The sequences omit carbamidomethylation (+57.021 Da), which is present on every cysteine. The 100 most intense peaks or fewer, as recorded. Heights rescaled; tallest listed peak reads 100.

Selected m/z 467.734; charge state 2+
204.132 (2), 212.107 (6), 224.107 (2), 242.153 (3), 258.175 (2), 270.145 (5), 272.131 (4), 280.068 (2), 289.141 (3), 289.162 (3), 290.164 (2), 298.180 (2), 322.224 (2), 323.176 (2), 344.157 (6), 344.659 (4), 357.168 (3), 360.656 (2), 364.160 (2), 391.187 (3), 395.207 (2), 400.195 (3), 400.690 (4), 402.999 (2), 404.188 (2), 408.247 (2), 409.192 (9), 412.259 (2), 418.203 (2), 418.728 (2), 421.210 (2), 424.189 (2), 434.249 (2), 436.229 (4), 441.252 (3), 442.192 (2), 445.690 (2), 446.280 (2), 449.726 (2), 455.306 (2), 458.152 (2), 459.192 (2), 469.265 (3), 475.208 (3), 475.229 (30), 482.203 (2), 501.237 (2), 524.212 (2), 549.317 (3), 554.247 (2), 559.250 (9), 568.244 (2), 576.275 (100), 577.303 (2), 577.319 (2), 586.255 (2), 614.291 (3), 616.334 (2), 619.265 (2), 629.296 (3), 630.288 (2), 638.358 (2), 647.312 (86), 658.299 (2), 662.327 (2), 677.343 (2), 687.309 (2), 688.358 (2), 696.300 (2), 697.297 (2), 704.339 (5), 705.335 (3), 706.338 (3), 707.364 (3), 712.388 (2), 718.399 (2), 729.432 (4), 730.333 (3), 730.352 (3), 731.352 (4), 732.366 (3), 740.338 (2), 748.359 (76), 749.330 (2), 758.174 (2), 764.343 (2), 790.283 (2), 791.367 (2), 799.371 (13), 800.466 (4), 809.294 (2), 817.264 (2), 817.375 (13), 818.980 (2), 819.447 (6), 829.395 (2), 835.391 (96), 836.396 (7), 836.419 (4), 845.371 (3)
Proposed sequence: VSTATGENR [99%]
Modifications: none
Chemical formula: C36H63N13O16
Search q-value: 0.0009
Residues whose order the peaks leave open: N8-R9
Peak assignments:
- 576.275: y5
- 835.391: y8
- 647.312: y6
- 748.359: y7
- 475.229: y4
- 817.375: y8-H2O
- 409.192: y8-H2O++
- 559.250: y5-NH3
- 836.396: y8 iso1
- 270.145: b3-H2O
- 400.195: y3-H2O
- 289.162: y2
- 730.352: y7-H2O
- 629.296: y6-H2O
- 418.203: y3
- 630.288: y6-NH3

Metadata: The sample was obtained from Adineta vaga. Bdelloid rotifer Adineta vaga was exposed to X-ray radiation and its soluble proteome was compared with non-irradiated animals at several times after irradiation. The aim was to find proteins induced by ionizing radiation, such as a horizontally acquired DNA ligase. Experimental condition: material: whole animal soluble protein extract. The protein sample was treated with trypsin for digestion. Instrument used: timsTOF Pro.